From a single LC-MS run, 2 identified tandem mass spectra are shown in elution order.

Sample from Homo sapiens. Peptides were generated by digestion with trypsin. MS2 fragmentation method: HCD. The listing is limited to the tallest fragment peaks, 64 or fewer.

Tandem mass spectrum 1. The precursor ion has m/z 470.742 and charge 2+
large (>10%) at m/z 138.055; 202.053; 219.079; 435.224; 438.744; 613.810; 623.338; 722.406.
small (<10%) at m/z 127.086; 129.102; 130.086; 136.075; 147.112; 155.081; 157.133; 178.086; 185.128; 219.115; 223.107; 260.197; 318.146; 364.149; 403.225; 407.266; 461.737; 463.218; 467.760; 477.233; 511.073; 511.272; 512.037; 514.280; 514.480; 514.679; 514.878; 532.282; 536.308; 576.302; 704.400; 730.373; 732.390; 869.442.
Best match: AM[Oxidation]VSEFLK
Confidence in the match: secure
Cleavages seen: 7 of 7
Source protein: Annexin A1 (ANXA1, P04083)
What each peak is: 722.406: y6 | 438.744: prec-CH4SO++ | 623.338: y5 | 219.079: b2 | 435.224: y7++ | 403.225: y7-CH4SO++ | 147.112: y1 | 155.081: b2-CH4SO | 129.102: y1-H2O | 407.266: y3 | 318.146: b3 | 260.197: y2 | 869.442: y7 | 130.086: y1-NH3 | 536.308: y4 | 364.149: SEF internal | 730.373: b7-CH4SO | 704.400: y6-H2O | 463.218: VSEF internal | 461.737: prec-H2O++ | 477.233: SEFL internal

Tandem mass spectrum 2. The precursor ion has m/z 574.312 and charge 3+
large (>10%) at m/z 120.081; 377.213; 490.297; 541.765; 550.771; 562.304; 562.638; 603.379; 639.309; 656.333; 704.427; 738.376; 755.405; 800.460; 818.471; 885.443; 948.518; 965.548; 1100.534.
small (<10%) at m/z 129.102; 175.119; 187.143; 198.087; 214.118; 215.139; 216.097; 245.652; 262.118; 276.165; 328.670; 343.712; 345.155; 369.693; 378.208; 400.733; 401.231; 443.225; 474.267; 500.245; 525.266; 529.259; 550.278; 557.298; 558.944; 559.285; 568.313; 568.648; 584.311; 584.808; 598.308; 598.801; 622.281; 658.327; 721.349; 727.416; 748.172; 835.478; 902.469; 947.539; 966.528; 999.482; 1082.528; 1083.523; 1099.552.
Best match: [Acetyl]-KGTDVNVFNTILTTR
Confidence in the match: secure
Cleavages seen: 8 of 14
Source protein: Annexin A1 (ANXA1, P04083)
What each peak is: 490.297: y4 | 818.471: y7 | 120.081: imm(F) | 738.376: b7-H2O | 603.379: y5 | 377.213: y3 | 550.771: b10-H2O++ | 704.427: y6 | 800.460: y7-H2O | 965.548: y8 | 639.309: b6-H2O | 885.443: b8-H2O | 1100.534: b10-H2O | 948.518: y8-NH3 | 262.118: FN internal | 474.267: y8-H2O++ | 443.225: b8-H2O++ | 999.482: b9-H2O | 568.648: prec-H2O+++ isotope | 216.097: NT internal | 401.231: y7-NH3++ | 400.733: y7-H2O++ | 369.693: b7-H2O++ | 568.313: prec-H2O+++ | 276.165: y2 | 187.143: TI-CO internal | 198.087: NT-H2O internal | 175.119: y1 | 214.118: VN internal | 525.266: b5-H2O | 343.712: y6-H2O++ | 500.245: b9-H2O++ | 215.139: TI internal | 245.652: y4++